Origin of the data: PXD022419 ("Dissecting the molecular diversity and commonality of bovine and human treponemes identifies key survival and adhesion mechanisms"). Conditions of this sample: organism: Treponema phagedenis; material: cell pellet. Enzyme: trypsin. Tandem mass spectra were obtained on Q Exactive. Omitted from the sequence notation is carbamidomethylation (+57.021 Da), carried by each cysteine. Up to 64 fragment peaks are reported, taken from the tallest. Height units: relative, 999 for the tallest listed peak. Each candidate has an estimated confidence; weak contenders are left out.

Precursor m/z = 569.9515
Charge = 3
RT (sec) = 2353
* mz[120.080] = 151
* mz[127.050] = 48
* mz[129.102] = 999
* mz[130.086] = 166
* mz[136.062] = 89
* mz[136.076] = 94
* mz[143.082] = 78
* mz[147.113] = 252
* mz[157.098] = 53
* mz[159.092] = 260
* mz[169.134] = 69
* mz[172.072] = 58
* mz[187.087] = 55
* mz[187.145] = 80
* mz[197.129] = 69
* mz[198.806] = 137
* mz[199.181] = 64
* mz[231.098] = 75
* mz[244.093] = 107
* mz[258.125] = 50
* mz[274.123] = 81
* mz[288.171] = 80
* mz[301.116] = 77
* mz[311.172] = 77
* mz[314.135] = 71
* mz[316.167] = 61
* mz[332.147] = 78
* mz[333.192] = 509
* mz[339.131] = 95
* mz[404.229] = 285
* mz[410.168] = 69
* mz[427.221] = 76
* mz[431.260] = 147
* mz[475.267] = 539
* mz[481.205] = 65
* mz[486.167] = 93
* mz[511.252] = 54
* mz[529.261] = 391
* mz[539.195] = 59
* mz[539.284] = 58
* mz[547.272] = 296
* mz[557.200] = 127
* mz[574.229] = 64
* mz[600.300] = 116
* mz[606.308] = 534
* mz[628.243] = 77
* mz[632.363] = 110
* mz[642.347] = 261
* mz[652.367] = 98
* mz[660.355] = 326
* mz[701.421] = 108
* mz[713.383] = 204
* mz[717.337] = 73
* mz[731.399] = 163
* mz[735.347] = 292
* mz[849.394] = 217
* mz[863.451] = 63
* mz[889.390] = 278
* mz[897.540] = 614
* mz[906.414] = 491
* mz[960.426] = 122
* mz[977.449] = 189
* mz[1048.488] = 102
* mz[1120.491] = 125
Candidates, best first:
#1 SKTETIAAGNEMAAWK, probability 99%
PTMs: none
Formula: C73H118N20O25S
Neutral mass: 1706.833 Da
Order not shown by the fragments: S1-T5
Identified fragments:
| m/z | ion |
|---|---|
| 129.102 | y1-H2O |
| 130.086 | y1-NH3 |
| 143.082 | internal AA |
| 147.113 | y1 |
| 172.072 | internal GN |
| 231.098 | internal TE |
| 244.093 | internal NE |
| 258.125 | internal AW |
| 274.123 | internal MAA |
| 301.116 | internal GNE |
| 314.135 | internal TET-H2O |
| 316.167 | y2-NH3 |
| 332.147 | internal TET |
| 333.192 | y2 |
| 404.229 | y3 |
| 475.267 | y4 |
| 529.261 | b5-H2O |
| 547.272 | b5 |
| 606.308 | y5 |
| 632.363 | a6 |
| 642.347 | b6-H2O |
| 660.355 | b6 |
| 713.383 | b7-H2O |
| 717.337 | y6-H2O |
| 731.399 | b7 |
| 735.347 | y6 |
| 849.394 | y7 |
| 889.390 | y8-NH3 |
| 906.414 | y8 |
| 960.426 | y9-NH3 |
| 977.449 | y9 |
| 1048.488 | y10 |